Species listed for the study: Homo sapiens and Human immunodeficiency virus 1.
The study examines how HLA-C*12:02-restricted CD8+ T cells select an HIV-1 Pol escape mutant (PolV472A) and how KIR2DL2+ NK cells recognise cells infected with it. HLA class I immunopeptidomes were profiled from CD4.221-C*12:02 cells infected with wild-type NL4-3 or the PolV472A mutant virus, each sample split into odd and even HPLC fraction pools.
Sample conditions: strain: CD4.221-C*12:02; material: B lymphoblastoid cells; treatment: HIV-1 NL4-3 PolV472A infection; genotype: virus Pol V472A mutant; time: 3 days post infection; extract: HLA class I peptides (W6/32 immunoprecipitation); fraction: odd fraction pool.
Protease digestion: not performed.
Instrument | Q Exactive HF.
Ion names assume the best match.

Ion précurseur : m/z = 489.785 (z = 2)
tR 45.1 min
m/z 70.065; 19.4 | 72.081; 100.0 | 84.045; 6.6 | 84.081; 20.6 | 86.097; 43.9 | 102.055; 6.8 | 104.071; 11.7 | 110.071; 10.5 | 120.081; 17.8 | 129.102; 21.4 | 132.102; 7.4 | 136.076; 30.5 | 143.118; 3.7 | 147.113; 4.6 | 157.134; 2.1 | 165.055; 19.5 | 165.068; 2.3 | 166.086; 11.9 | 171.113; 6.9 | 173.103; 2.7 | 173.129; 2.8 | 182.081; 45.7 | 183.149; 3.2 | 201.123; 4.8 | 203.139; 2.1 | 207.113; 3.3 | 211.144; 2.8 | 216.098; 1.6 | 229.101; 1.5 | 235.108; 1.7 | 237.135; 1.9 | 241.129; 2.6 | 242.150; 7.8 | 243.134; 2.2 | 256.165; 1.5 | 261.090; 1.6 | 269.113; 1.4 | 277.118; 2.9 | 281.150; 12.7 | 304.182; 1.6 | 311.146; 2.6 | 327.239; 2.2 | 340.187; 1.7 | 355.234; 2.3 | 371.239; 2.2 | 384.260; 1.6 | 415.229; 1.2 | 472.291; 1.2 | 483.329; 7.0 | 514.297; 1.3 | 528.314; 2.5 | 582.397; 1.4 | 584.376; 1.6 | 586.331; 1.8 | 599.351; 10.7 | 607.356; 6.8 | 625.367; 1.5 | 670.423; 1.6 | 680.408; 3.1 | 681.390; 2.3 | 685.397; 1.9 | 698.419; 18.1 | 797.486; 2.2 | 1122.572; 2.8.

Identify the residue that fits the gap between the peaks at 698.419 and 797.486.
The step is 99.067; valine (V) has residue mass 99.068 and matches it.

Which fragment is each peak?
y1 +Y at 182.081, y2 +V at 281.150, b2 +NT at 216.098, b4 +KA at 415.229, b5 +L at 528.314, b6 +A at 599.351, b7 +V at 698.419, b8 +V at 797.486, b7-H2O at 680.408, b7-NH3 at 681.390, a7 at 670.423, int. AV-CO at 143.118, int. AV at 171.113, int. ALA at 256.165, int. ALAV at 355.234, int. KALA at 384.260, V immonium at 72.081, K-NH3 immonium at 84.081, L/I immonium at 86.097, Y immonium at 136.076

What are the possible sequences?
NTKALAVVY
Conf.: firm, 98%

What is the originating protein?
Exosome complex component RRP41 (EXOSC4, Q9NPD3, Homo sapiens), residues 45 to 53.

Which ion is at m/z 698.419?
m/z 698.419, ion b7, the first 7 residues (NTKALAV), charge 1+.